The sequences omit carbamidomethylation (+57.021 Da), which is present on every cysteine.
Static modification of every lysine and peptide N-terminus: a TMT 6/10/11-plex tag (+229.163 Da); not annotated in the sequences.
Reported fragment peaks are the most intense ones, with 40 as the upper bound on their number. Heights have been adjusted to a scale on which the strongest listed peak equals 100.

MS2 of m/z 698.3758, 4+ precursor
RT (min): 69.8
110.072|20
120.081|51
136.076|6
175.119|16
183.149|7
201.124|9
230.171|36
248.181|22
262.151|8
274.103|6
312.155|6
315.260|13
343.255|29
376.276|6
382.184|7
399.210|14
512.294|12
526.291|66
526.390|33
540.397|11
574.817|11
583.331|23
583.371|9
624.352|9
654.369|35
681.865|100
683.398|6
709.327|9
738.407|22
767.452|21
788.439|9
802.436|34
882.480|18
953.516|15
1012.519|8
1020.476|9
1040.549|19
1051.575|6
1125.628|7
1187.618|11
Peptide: LPAGDRPDPVDLQFSADLAALHSR, secure
Modified residues: only the fixed ones
Monoisotopic mass: 2789.4663 Da
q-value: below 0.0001
Species: Synechococcus elongatus
Neutral mass: 2789.474 Da
Ions assigned:
* 175.119 = y1
* 262.151 = y2
* 399.210 = y3
* 512.294 = y4
* 583.331 = y5
* 654.369 = y6
* 767.452 = y7
* 882.480 = y8
* 953.516 = y9
* 1040.549 = y10
* 1187.618 = y11
* 343.255 = b1
* 683.398 = b5
* 1051.575 = b8
* 526.291 = b8²⁺
* 574.817 = b9²⁺
* 624.352 = b10²⁺
* 681.865 = b11²⁺
* 738.407 = b12²⁺
* 802.436 = b13²⁺
* 1012.519 = b17²⁺
* 382.184 = y3-NH3
* 315.260 = a1
* 274.103 = internal SAD
* 312.155 = internal DPV
* 110.072 = imm(H)
* 120.081 = imm(F)
* 230.171 = tag ion

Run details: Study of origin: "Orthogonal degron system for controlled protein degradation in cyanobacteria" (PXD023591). The sample under study is from Synechococcus elongatus PCC 7942 = FACHB-805. Acetone precipitation, TFE-assisted reduction/alkylation, trypsin/LysC digestion, C18 StageTip cleanup, TMT labelling and pooling; nanoLC C18 125-min gradient on Q Exactive HF-X, top-15 HCD DDA. The protease used was trypsin.